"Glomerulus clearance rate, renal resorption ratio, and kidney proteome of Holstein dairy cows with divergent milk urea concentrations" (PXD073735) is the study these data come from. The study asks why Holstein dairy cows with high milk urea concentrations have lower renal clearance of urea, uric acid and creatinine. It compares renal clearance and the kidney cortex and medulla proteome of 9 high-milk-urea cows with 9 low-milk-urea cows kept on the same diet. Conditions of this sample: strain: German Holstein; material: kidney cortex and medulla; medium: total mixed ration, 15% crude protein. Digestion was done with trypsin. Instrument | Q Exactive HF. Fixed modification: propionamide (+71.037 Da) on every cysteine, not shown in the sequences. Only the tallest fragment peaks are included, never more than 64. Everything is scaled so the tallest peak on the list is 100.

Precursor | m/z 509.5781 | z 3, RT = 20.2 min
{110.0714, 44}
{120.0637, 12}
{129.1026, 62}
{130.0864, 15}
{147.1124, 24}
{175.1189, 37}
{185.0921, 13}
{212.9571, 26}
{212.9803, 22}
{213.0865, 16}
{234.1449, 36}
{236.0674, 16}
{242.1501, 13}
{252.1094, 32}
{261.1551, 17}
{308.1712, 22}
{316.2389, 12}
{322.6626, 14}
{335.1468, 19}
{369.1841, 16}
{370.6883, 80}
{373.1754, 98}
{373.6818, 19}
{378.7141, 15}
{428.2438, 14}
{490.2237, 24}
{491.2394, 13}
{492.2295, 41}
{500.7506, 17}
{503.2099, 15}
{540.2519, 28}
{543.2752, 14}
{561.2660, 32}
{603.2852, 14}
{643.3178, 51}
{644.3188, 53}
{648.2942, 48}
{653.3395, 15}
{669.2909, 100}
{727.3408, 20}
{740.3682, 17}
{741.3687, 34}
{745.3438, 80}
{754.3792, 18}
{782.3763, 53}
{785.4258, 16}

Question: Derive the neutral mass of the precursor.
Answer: Taking the proton mass 1.00728 off the m/z and then multiplying by 3 gives 1525.712 Da.

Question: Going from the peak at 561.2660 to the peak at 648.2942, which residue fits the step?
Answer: The step is 87.0282; serine (S) has residue mass 87.0320 and matches it.

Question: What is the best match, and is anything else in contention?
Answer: GRNPDELPSAGGDGGK 0.99

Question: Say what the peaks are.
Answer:
129.1026: y1-H2O
130.0864: y1-NH3
147.1124: y1
185.0921: internal PS
213.0865: internal PD
261.1551: y3
335.1468: b6²⁺
373.1754: y9²⁺
490.2237: y6
540.2519: b5
561.2660: y7
648.2942: y8
669.2909: b6
727.3408: y9-H2O
745.3438: y9
754.3792: a7
782.3763: b7

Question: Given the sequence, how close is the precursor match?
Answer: That is an error of +0.2 ppm, since the calculated m/z is 509.5780.

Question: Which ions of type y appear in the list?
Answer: y1, y3, y6, y7, y8 and y9.

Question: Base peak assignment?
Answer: m/z 669.2909 is identified as b6, representing the first 6 residues (GRNPDE), charge 1+.